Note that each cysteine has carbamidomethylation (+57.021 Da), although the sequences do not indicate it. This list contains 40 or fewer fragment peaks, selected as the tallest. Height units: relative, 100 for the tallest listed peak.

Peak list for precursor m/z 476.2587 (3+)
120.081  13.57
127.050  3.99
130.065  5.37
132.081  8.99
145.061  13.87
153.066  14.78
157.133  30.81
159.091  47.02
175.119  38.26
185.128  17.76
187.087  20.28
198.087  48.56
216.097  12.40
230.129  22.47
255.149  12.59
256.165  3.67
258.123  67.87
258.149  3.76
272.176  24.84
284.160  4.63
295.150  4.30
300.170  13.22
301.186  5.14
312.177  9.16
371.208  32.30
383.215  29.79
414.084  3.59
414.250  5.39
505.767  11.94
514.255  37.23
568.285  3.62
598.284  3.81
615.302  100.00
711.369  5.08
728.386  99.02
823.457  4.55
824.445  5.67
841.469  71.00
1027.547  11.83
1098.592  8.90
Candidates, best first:
1. GSALAWLLTMAHR | 99%
PTMs: none; Molecular formula: C64H103N19O16S
Peak identities:
b2-H2O	127.05
b2	145.06
internal AL-CO	157.13
immonium W	159.09
y1	175.12
internal AL	185.13
b3-H2O	198.09
b3	216.10
internal AW-CO	230.13
internal ALA	256.17
internal AW	258.12
internal WL-CO	272.18
y2-NH3	295.15
internal WL	300.17
y2	312.18
internal LAW	371.21
y3	383.22
y8-NH3^2	505.77
y4	514.26
b6-H2O	568.29
y5	615.30
y6	728.39
y7-H2O	823.46
y7-NH3	824.45
y7	841.47
y8	1027.55
y9	1098.59

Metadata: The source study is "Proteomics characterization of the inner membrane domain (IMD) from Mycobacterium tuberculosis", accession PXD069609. The sample derives from Mycobacterium tuberculosis TBR27. Recorded for this sample: material: inner membrane domain fraction; medium: Middlebrook 7H9 with OADC. The enzyme used for digestion was trypsin. Recorded on Q Exactive.